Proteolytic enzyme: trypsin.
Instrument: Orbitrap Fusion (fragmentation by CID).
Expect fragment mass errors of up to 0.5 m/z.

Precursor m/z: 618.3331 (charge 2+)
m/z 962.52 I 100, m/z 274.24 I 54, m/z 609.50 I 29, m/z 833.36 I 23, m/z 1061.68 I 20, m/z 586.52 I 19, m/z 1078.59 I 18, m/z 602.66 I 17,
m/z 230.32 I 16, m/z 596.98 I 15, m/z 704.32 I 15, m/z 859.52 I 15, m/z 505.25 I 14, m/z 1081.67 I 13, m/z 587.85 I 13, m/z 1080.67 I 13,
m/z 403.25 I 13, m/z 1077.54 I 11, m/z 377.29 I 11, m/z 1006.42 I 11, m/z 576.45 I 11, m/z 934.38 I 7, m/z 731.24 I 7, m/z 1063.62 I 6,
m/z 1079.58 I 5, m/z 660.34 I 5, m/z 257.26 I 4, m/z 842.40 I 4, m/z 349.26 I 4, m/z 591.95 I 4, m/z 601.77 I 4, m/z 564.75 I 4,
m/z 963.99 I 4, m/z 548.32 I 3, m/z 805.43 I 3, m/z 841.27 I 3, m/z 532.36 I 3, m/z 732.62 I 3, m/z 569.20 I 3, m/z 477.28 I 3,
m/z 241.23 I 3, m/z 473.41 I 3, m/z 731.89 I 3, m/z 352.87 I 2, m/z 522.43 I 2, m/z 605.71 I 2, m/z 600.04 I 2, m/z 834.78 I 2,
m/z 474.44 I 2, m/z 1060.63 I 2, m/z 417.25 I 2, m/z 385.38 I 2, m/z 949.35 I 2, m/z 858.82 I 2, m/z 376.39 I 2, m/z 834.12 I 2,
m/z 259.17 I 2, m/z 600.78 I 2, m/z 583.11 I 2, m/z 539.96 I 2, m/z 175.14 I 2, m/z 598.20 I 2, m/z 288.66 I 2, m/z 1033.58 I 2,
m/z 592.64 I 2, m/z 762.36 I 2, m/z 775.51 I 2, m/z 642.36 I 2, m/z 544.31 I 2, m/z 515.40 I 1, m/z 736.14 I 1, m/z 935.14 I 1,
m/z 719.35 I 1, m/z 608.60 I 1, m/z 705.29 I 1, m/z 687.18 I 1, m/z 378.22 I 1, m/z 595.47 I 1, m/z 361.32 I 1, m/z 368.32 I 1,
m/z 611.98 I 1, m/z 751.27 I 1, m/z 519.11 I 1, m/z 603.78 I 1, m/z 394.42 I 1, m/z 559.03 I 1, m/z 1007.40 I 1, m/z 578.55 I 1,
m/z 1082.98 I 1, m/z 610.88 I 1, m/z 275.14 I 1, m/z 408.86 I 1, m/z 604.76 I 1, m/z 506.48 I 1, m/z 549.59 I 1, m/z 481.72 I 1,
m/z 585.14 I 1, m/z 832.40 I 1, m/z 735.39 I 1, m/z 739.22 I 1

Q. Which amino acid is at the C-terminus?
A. R, arginine.

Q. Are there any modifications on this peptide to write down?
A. Yes, record a TMT 6/10/11-plex tag on the N-terminus.

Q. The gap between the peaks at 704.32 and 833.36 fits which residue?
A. The observed gap, 129.04, agrees with the residue mass of glutamate (E), 129.04.

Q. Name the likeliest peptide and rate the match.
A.
1. (tmt)-FQAQEEVR [99%]

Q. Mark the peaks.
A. {"257.26": "y2-NH3+", "274.24": "y2+", "349.26": "a1+", "377.29": "b1+", "378.22": "b1+ isotope", "385.38": "y3-H2O+", "403.25": "y3+", "477.28": "a2+", "505.25": "b2+", "532.36": "y4+", "548.32": "a3+", "576.45": "b3+", "609.50": "parent-H2O++", "660.34": "y5+", "704.32": "b4+", "705.29": "b4+ isotope", "805.43": "a5+", "833.36": "b5+", "842.40": "y7-NH3+", "859.52": "y7+", "962.52": "b6+", "1061.68": "b7+"}

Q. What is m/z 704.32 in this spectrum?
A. The peak at m/z 704.32 is assigned to b4+, which represents the first 4 residues (FQAQ), charge 1+.

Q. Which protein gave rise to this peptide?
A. Vacuolar protein sorting-associated protein 13C (PAPYR_3398, A0ABQ8UUH1), residues 528 to 535.